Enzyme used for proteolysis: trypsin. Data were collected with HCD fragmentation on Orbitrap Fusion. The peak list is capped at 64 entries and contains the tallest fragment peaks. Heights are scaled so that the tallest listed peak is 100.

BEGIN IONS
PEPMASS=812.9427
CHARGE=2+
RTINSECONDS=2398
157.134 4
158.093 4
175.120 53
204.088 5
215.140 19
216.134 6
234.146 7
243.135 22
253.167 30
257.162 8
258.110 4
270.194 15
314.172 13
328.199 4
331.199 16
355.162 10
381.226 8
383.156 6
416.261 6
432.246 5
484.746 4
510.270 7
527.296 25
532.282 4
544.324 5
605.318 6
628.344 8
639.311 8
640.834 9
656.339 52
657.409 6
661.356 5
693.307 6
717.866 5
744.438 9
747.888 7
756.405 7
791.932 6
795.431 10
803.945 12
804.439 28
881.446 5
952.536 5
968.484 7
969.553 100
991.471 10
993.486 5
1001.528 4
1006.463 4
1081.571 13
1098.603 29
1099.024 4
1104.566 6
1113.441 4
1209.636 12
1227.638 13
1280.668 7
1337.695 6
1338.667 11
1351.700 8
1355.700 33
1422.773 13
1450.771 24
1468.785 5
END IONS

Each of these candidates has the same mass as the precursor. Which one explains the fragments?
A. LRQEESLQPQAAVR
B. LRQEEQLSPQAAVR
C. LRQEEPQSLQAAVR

Candidate C: LRQEEPQSLQAAVR.

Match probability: 0.99
Peak labels: 969.55 is y9; 175.12 is y1; 656.34 is b5; 1355.70 is y12; 253.17 is b2-NH3; 1098.60 is y10; 804.44 is precursor-NH3 2+; 527.30 is b4; 1450.77 is b13; 270.19 is b2; 1422.77 is a13; 1227.64 is y11; 1081.57 is b9; 1209.64 is b10; 803.95 is precursor-H2O 2+; 1338.67 is y12-NH3; 355.16 is internal EPQ; 640.83 is b11 2+; 744.44 is y7; 257.16 is y2-NH3; 1351.70 is b12; 639.31 is b5-NH3; 628.34 is a5; 381.23 is b3-NH3; 1280.67 is b11; 747.89 is y13-NH3 2+; 510.27 is b4-NH3; 968.48 is b8; 756.41 is y13 2+; 605.32 is b10 2+; 416.26 is y4; 1337.70 is y12-H2O; 657.41 is y6; 544.32 is y5; 881.45 is b7; 952.54 is y9-NH3; 258.11 is internal QE; 484.75 is b8 2+; 158.09 is y1-NH3; 532.28 is b9-H2O 2+; 328.20 is y3-NH3